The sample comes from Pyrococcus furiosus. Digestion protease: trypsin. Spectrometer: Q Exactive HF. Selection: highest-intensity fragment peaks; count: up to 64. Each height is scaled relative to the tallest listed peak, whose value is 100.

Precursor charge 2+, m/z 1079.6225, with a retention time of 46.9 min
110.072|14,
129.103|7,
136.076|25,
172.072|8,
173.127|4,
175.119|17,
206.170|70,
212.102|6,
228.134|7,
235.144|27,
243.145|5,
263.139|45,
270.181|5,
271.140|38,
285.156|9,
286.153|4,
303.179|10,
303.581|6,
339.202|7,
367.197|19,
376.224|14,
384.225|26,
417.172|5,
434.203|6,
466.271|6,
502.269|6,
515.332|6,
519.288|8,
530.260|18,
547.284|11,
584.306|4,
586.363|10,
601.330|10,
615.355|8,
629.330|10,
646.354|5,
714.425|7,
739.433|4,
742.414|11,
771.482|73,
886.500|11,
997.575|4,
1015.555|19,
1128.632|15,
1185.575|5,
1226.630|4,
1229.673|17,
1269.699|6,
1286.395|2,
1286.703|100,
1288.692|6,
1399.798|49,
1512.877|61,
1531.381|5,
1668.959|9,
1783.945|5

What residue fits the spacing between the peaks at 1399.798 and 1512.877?
A residue mass of 113.084, that of leucine or isoleucine (L/I), matches the observed gap of 113.079.

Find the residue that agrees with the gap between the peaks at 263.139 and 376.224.
The match is leucine or isoleucine (L/I): gap 113.085, residue mass 113.084.

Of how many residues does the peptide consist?
Residues: 20.

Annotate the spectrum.
immonium Y: 136.076
int. NG: 172.072
y1+: 175.119
int. LN: 228.134
a2+: 235.144
b2+: 263.139
int. GVL: 270.181
int. NGV: 271.140
int. LNG: 285.156
y2-NH3+: 286.153
y2+: 303.179
b3+: 376.224
int. LNGV: 384.225
y4+: 515.332
a5+: 519.288
b5-NH3+: 530.260
b5+: 547.284
y5+: 586.363
y11++: 615.355
b6-NH3+: 629.330
b6+: 646.354
b7-NH3+: 742.414
y7+: 771.482
y8+: 886.500
y9+: 1015.555
y10+: 1128.632
y11+: 1229.673
y12-NH3+: 1269.699
y12+: 1286.703
y13+: 1399.798
y14+: 1512.877
y16+: 1668.959

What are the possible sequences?
VYLNGVLIGTIEDGKALVQR (99%)

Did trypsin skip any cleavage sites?
Cleavage did not occur after K15; the total is 1.